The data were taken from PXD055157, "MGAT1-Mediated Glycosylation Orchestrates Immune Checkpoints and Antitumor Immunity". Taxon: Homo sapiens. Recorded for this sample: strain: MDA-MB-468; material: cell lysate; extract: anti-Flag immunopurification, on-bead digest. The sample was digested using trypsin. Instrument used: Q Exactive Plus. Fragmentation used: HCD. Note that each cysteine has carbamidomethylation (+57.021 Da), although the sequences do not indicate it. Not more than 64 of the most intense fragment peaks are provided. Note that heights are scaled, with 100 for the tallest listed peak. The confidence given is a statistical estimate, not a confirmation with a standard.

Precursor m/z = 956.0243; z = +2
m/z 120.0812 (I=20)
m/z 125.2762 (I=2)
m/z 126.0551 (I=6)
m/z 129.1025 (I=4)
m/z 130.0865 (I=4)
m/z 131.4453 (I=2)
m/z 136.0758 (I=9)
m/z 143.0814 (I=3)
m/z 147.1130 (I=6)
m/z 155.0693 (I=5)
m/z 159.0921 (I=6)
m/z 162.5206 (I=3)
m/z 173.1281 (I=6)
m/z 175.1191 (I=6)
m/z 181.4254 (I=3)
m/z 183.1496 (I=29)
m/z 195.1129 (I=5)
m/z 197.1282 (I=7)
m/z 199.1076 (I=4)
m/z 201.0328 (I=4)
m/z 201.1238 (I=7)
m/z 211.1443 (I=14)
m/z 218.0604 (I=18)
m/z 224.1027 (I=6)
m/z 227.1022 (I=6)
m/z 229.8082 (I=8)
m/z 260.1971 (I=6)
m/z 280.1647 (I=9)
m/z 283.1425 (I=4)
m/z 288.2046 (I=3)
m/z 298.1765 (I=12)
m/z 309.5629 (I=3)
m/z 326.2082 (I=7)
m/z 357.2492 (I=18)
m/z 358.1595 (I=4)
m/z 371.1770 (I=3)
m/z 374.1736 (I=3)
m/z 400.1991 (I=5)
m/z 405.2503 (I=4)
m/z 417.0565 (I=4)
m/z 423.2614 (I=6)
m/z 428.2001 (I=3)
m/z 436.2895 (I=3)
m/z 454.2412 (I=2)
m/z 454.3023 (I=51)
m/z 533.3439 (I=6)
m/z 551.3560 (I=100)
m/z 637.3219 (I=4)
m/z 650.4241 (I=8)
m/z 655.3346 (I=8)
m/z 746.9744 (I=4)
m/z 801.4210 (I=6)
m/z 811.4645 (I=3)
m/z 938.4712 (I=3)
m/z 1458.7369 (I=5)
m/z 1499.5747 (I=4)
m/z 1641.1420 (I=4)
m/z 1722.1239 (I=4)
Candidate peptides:
* GCPLSLEDLLYVPPPLK (prob. 99%)
Chemical formula: C89H143N19O25S | Calculated monoisotopic mass: 1910.0223 Da | Matched intensity: 68% | Bonds covered: 8 of 16 | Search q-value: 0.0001 | Taxon: Homo sapiens | Neutral mass: 1910.034 Da
Labelled peaks:
129.1025	y(1)-H2O+
130.0865	y(1)-NH3+
136.0758	imm Y
147.1130	y(1)+
173.1281	LS-CO internal
183.1496	PL-CO internal
195.1129	PP internal
197.1282	VP internal
201.1238	LS internal
211.1443	PL internal
218.0604	b(2)+
260.1971	y(2)+
280.1647	PLS-H2O internal
298.1765	PLS internal
357.2492	y(3)+
358.1595	LED internal
371.1770	CPL internal
400.1991	a(4)+
405.2503	PPPL internal
428.2001	b(4)+
436.2895	y(4)-H2O+
454.3023	y(4)+
551.3560	y(5)+
650.4241	y(6)+
655.3346	PLSLED internal